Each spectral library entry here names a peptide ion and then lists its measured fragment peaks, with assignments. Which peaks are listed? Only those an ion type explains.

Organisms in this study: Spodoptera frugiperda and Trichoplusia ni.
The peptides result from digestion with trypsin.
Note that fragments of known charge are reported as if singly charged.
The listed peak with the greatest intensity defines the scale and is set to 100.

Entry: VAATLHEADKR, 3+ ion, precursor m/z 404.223
143.118 27 a2
171.113 15 b2
175.119 41 y1
226.119 8 AAT-H2O internal
244.129 11 AAT internal
286.188 4 y2-NH3
303.214 90 y2
352.198 14 TLH internal
434.737 10 y7(2+)
453.172 15 HEAD internal
485.261 11 y8(2+)
489.278 12 y4
511.777 7 y9-H2O(2+)
618.324 40 y5
755.379 100 y6
868.457 9 y7
969.512 2 y8
1040.547 17 y9
1111.587 21 y10
Confidence: very strong, 99%

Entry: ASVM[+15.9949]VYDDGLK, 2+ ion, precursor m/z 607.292
129.102 6 y1-H2O
130.086 4 y1-NH3
136.077 6 imm. Y
147.113 7 y1
240.134 33 b3-H2O
247.112 11 VM[+15.9949] internal
317.219 20 y3
547.270 10 y5
710.337 83 y6
809.404 100 y7
892.442 30 y8-CH4SO
956.443 76 y8
Confidence: very strong, 99%